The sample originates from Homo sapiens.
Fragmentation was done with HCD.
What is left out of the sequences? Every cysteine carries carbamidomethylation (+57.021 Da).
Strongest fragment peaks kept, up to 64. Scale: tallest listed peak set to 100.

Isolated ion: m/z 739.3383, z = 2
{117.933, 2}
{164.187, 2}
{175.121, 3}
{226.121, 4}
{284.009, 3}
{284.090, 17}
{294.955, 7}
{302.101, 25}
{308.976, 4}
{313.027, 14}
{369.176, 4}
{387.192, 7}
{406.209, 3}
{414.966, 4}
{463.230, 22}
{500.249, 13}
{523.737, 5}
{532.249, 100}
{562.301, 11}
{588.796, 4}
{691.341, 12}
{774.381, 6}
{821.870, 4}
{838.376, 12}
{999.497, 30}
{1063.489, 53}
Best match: EGDLPQM[Oxidation]EVGSGSR (confidence 99%)
Elemental formula: C58H96N18O25S | Monoisotopic mass: 1476.6515 Da | Precursor mass error: +7.2 ppm | Matched intensity: 86% | Cleavages seen: 8 of 13 | Residues whose order the peaks leave open: E1-D3, P5-Q6, S11-S13
Annotation:
175.12 → y1
406.21 → y4
463.23 → y5
562.30 → y6
691.34 → y7
838.38 → y8
1063.49 → y10
532.25 → y10++
588.80 → y11++
302.10 → b3
774.38 → y8-CH4SO
999.50 → y10-CH4SO
500.25 → y10-CH4SO++
523.74 → y10-NH3++
284.09 → b3-H2O
226.12 → internal PQ